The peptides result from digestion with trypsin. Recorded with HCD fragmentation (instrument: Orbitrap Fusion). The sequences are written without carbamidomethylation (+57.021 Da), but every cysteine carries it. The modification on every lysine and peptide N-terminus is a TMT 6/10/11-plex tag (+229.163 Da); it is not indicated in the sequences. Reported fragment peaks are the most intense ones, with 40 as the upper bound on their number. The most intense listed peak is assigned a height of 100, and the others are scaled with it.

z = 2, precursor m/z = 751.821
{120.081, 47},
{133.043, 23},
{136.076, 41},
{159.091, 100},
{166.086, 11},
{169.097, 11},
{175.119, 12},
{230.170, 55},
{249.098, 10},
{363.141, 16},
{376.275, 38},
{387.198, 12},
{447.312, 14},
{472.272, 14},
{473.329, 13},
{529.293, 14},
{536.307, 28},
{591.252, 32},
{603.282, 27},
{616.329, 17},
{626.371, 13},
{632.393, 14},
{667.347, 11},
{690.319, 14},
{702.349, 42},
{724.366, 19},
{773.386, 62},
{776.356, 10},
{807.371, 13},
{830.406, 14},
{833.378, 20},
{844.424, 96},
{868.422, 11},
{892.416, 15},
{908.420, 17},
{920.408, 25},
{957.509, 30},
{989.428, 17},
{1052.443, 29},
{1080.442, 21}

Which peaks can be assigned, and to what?
* 166.086 = y1+ +F
* 472.272 = b2+ +NQ
* 529.293 = b3+ +G
* 616.329 = b4+ +S
* 776.356 = b5+ +C
* 833.378 = b6+ +G
* 920.408 = b7+ +S
* 1080.442 = b8+ +C
* 892.416 = a7+
* 1052.443 = a8+
* 120.081 = imm. F
* 133.043 = imm. C(cam)
* 159.091 = imm. W
* 230.170 = cleaved tag

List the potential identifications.
NQGSCGSCWAF (prob. 0.99)

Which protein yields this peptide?
Cathepsin F (CtsF, Q9VN93), residues 411 to 421 (shared; other genes: 2).

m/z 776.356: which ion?
The signal at m/z 776.356 corresponds to b5+, namely the first 5 residues (NQGSC), charge 1+.

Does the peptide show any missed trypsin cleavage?
None.